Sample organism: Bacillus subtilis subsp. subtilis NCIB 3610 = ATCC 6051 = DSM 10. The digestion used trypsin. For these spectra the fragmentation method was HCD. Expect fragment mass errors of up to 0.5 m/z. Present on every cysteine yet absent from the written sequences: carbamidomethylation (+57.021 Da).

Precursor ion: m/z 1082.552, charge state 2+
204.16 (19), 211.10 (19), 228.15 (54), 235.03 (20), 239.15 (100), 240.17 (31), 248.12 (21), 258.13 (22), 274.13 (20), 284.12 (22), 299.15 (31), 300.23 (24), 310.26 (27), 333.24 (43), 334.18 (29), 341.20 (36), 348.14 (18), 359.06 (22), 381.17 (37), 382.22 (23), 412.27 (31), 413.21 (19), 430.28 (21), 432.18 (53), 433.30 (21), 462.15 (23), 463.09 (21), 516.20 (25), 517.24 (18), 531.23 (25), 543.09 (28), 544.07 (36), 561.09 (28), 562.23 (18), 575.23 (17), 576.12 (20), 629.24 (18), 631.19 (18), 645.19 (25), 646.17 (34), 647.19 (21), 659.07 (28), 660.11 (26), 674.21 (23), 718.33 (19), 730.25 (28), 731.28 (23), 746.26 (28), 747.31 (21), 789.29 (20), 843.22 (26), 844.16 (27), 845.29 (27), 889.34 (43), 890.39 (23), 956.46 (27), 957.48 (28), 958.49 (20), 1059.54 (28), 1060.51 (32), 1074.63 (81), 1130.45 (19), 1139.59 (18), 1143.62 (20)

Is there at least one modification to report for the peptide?
No, none to report.

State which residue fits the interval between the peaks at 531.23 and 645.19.
Gap of 113.96 observed, consistent with residue mass 114.04 for asparagine (N).

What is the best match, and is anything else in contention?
{"HTAAYDALIADYLTNVVGEK": "99%"}

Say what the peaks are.
333.24 [y3] | 432.18 [y4] | 531.23 [y5] | 645.19 [y6] | 746.26 [y7] | 239.15 [b2] | 310.26 [b3] | 381.17 [b4] | 544.07 [b5] | 659.07 [b6] | 730.25 [b7] | 843.22 [b8] | 956.46 [b9] | 258.13 [y2-H2O] | 211.10 [a2] | 516.20 [a5] | 631.19 [a6] | 433.30 [y4 isotope]

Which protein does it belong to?
Bifunctional purine biosynthesis protein PurH (purH, P12048), residues 179 to 198.

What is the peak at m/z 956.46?
The peak at m/z 956.46 is assigned to b9, which represents the first 9 residues (HTAAYDALI), charge 1+.

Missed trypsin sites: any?
Missed cleavages: none.

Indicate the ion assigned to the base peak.
The ion b2 gives the peak at m/z 239.15; it corresponds to the first 2 residues (HT), charge 1+.